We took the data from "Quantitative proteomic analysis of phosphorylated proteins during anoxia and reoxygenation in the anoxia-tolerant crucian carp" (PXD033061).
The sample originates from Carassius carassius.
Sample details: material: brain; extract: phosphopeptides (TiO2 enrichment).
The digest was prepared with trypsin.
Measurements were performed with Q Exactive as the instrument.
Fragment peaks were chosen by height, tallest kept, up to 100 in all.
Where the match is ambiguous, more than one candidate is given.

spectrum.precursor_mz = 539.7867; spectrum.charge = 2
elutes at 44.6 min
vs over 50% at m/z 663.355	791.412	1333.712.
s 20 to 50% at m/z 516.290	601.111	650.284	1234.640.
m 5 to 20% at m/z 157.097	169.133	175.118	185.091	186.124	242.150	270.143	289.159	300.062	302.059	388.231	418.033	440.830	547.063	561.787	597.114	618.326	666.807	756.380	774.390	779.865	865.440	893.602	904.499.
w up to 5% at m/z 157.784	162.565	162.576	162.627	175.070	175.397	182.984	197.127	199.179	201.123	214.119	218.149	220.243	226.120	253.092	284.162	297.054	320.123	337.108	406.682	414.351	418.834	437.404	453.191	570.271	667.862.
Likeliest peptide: SSLQFQVNR - 0.99
Monoisotopic mass: 1077.5567 Da
Precursor error: +2.0 ppm
Backbone bonds with an ion: 7 of 8
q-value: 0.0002
Measured neutral mass: 1077.559 Da
Order not fixed by the main ion series: none
Fragment annotation:
- 175.070: b2
- 175.118: y1
- 270.143: b3-H2O
- 289.159: y2
- 388.231: y3
- 516.290: y4
- 663.355: y5
- 774.390: y6-NH3
- 791.412: y6
- 904.499: y7